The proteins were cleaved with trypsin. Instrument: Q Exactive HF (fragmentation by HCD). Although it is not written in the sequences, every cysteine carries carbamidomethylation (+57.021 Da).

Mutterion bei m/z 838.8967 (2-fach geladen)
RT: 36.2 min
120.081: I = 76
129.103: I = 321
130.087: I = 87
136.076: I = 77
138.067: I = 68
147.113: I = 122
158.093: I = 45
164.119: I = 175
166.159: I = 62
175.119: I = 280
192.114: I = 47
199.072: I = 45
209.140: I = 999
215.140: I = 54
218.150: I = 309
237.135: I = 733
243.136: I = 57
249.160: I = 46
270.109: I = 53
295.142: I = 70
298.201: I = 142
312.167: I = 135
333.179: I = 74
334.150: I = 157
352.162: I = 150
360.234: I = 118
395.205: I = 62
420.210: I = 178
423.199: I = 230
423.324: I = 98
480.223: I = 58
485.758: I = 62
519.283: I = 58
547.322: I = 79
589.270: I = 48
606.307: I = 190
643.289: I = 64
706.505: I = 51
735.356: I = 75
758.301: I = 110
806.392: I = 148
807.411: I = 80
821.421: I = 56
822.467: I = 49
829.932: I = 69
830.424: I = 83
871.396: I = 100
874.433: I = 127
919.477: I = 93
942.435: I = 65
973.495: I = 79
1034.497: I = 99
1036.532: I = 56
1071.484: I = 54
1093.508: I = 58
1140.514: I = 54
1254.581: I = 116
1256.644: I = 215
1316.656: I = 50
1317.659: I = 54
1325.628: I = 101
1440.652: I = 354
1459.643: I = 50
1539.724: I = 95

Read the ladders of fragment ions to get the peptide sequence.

At charge 2+, a precursor m/z of 838.8967 gives a neutral mass of 1675.779 Da.

y ladder as read from the C-terminus, with water plus a proton (19.018) as the base:
y1 147.113: +128.095 = K
y2 218.150: +71.037 = A
y3 333.179: +115.029 = D
y4 420.210: +87.031 = S
y5 519.283: +99.073 = V
y6 606.307: +87.024 = S
y7 735.356: +129.049 = E
y8 806.392: +71.036 = A
y9 919.477: +113.085 = L/I
y10 1034.497: +115.020 = D
y12 1254.581: +220.084 = perhaps G + Y (order unknown)
y13 1325.628: +71.047 = A
y14 1440.652: +115.024 = D
y15 1539.724: +99.072 = V
The gap from the last y ion to the whole peptide (MH+) is 137.06, which corresponds to H

b ions: N-terminus first, starting mass one proton (1.007):
b2 237.135: +236.128 = perhaps H + V (order unknown)
b3 352.162: +115.027 = D
b4 423.199: +71.037 = A
b5 480.223: +57.024 = G
b6 643.289: +163.066 = Y
b7 758.301: +115.012 = D
b8 871.396: +113.095 = L/I
b9 942.435: +71.039 = A
b10 1071.484: +129.049 = E
b? 1459.643: +388.159 = a gap, left open
End of the b ladder to MH+ - H2O: 199.13 = perhaps A + K (order unknown)

Spectrum assigned to HVDAGYDIAESVSDAK (calc. 1675.769 Da). The mass differences alone cannot distinguish L from I.

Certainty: high
Fragment matches:
m/z 129.103: y1-H2O
m/z 130.087: y1-NH3
m/z 136.076: Imm-Y
m/z 147.113: y1
m/z 209.140: a2
m/z 218.150: y2
m/z 237.135: b2
m/z 333.179: y3
m/z 334.150: b3-H2O
m/z 352.162: b3
m/z 395.205: a4
m/z 420.210: y4
m/z 423.199: b4
m/z 480.223: b5
m/z 519.283: y5
m/z 606.307: y6
m/z 643.289: b6
m/z 735.356: y7
m/z 758.301: b7
m/z 806.392: y8
m/z 871.396: b8
m/z 919.477: y9
m/z 942.435: b9
m/z 1034.497: y10
m/z 1071.484: b10
m/z 1140.514: b11-H2O
m/z 1254.581: y12
m/z 1325.628: y13
m/z 1440.652: y14
m/z 1459.643: b14
m/z 1539.724: y15